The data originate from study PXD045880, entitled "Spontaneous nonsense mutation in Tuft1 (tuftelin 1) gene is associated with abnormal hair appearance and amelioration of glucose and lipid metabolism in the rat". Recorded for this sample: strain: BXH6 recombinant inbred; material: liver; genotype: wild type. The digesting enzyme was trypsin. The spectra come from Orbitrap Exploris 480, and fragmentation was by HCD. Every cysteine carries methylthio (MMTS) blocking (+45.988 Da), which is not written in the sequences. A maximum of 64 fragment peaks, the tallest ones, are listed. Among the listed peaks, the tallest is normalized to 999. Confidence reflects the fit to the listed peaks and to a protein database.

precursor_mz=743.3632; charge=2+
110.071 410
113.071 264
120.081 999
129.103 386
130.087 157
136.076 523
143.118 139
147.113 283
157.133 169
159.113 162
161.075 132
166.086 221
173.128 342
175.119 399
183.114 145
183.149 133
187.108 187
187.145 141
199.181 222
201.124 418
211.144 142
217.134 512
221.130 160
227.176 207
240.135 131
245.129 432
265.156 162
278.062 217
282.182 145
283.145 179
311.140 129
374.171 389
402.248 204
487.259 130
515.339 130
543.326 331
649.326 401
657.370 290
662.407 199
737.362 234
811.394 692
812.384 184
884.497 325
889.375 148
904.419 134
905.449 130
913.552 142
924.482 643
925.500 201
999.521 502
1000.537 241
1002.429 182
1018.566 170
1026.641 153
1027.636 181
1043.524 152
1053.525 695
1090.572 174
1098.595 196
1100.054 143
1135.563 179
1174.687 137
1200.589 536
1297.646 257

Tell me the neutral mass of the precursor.
With 1.00728 as the proton mass, (m/z − 1.00728) × 2 = 1484.712 Da.

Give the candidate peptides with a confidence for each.
* GMPFELCFLVQR (0.90)

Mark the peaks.
y(1) 175.12, y(3) 402.25, y(4) 515.34, y(5) 662.41, y(6) 811.39, y(7) 924.48, y(8) 1053.53, y(9) 1200.59, y(10) 1297.65, y(10) 2+ 649.33, a(2) 161.08, internal-PFE 374.17, internal-PFEL 487.26, imm(F) 120.08

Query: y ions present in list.
y1, y3, y4, y5, y6, y7, y8, y9 and y10.

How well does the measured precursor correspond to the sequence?
Calculated m/z: 743.3562; error: +9.4 ppm.

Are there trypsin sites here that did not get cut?
Missed sites: 0.

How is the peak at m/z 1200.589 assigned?
At m/z 1200.589 the ion is y(9), which denotes the last 9 residues (FELCFLVQR), charge 1+.